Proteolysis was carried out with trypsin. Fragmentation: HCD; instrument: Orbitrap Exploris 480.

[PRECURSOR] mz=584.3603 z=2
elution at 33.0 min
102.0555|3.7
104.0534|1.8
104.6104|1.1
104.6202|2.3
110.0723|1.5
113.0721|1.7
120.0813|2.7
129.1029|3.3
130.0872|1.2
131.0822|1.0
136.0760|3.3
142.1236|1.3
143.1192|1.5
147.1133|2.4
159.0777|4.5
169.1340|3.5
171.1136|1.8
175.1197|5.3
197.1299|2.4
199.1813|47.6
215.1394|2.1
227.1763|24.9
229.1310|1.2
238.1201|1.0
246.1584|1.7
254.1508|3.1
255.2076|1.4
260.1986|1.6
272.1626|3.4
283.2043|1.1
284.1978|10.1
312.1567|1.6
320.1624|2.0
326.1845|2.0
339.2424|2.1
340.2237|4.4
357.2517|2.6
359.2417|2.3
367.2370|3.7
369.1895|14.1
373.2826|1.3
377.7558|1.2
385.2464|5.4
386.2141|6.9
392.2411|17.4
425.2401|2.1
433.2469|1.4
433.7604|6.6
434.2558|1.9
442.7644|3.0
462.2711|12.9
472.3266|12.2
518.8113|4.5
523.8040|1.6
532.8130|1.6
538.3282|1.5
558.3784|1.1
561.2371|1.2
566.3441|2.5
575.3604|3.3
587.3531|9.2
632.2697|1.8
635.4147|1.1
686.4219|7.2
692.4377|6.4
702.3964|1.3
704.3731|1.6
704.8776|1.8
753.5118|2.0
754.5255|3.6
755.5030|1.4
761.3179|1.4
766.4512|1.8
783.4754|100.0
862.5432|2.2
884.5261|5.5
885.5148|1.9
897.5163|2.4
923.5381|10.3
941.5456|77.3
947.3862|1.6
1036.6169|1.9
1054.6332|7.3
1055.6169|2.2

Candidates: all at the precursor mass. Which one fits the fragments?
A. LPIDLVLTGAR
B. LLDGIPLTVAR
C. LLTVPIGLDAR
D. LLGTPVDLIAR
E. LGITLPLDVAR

LLGTPVDLIAR (D). Looking at matched b and y ions, we get 3 for A, 6 for B, 5 for C, 15 for D and 10 for E.

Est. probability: 99%
Assignments:
  175.12 y1
  246.16 y2
  359.24 y3
  472.33 y4
  587.35 y5
  686.42 y6
  783.48 y7
  392.24 y7(2+)
  884.53 y8
  442.76 y8(2+)
  941.55 y9
  1054.63 y10
  227.18 b2
  284.20 b3
  385.25 b4
  229.13 y2-NH3
  766.45 y7-NH3
  433.76 y8-H2O(2+)
  434.26 y8-NH3(2+)
  923.54 y9-H2O
  462.27 y9-H2O(2+)
  1036.62 y10-H2O
  518.81 y10-H2O(2+)
  367.24 b4-H2O
  199.18 a2
  357.25 a4
  575.36 precursor-H2O(2+)
  131.08 internal GT-CO
  143.12 internal LG-CO
  159.08 internal GT
  169.13 internal PV-CO
  171.11 internal LG
  197.13 internal PV
  254.15 internal LGT-H2O
  272.16 internal LGT
  312.16 internal PVD
  425.24 internal PVDL
  538.33 internal PVDLI
Likely co-fragmented peptide: DKDAMAEEGLGYVLIK, 3+, precursor 584.64. Ions: y1 147.11, y2 260.20, y3 373.28, b5 561.24, b6 632.27, y5 635.41, y6 692.44, b7 761.32, y8 862.54, b9 947.39